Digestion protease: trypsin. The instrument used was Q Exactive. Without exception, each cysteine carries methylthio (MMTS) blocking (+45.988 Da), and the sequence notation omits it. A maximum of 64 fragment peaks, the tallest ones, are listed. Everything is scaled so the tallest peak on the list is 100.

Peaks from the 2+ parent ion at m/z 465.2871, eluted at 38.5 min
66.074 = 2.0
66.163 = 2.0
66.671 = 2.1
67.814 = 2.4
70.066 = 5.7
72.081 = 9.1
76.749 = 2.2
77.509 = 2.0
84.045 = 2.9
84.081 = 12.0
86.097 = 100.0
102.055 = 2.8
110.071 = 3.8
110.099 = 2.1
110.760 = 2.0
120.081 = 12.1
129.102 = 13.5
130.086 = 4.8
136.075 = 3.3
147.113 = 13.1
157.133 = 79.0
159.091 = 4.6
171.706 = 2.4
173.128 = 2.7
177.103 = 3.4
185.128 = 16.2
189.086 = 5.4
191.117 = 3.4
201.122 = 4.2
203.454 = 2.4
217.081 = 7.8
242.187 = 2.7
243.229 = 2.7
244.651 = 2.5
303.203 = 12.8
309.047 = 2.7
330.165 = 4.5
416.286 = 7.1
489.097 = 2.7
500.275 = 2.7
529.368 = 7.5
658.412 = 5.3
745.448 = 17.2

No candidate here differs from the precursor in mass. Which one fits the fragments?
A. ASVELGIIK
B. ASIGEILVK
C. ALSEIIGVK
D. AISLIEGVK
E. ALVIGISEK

C fits best. A count of matched b and y ions gives 2 for A, 2 for B, 7 for C, 5 for D and 3 for E.

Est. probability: 0.99
Marked peaks: 86.097: imm. L/I, 157.133: a2, 745.448: y7, 185.128: b2, 129.102: y1-18, 147.113: y1, 303.203: y3, 84.081: imm. K-17, 72.081: imm. V, 217.081: int SE, 529.368: y5, 416.286: y4, 189.086: int SE-28, 658.412: y6, 130.086: y1-17, 330.165: int LSE, 201.122: int LS, 84.045: imm. E-18, 102.055: imm. E, 173.128: int LS-28